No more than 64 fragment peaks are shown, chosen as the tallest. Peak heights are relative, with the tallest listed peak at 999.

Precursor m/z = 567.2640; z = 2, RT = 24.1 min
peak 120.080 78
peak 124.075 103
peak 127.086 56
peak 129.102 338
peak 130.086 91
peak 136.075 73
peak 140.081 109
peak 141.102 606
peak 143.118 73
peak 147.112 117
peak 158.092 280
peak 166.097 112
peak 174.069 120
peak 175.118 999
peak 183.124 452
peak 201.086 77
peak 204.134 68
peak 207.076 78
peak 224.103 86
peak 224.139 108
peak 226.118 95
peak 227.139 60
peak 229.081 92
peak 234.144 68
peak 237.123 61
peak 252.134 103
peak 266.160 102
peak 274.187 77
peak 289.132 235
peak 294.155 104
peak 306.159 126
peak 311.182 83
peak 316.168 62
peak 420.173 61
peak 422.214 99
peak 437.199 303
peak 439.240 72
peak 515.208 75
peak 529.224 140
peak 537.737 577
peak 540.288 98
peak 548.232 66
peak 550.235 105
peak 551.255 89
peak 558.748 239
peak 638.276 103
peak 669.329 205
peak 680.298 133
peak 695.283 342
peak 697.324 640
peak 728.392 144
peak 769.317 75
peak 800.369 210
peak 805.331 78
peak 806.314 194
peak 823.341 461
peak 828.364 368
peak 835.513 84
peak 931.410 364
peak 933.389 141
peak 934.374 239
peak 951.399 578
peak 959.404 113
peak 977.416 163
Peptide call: [Delta:H(2)C(2)]-RQQEEMMR [90%]
Modifications: an acetaldehyde adduct on the N-terminus | Calculated monoisotopic mass: 1132.5117 Da | Precursor mass error: +1.5 ppm | Bond coverage: 6 of 7 | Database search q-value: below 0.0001 | Measured neutral mass: 1132.513 Da | Order not fixed by the main ion series: none
What each peak is:
158.09 y1-NH3
175.12 y1
183.12 b1
289.13 y2-NH3
294.16 b2-NH3
306.16 y2
311.18 b2
420.17 y3-NH3
422.21 b3-NH3
437.20 y3
439.24 b3
515.21 int. QQEE
548.23 y4-H2O
551.26 b4-NH3
558.75 precursor-NH3^2
669.33 a5
680.30 b5-NH3
695.28 y5
697.32 b5
800.37 a6
805.33 y6-H2O
806.31 y6-NH3
823.34 y6
828.36 b6
931.41 a7
933.39 y7-H2O
934.37 y7-NH3
951.40 y7
959.40 b7

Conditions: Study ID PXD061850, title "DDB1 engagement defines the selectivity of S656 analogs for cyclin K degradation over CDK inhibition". In terms of species, the sample is from Homo sapiens. Sample details: strain: OCI-AML5; material: cells. Digestion of the proteins employed trypsin. Mass spectrometer: Q Exactive HF. Fragmentation method: HCD.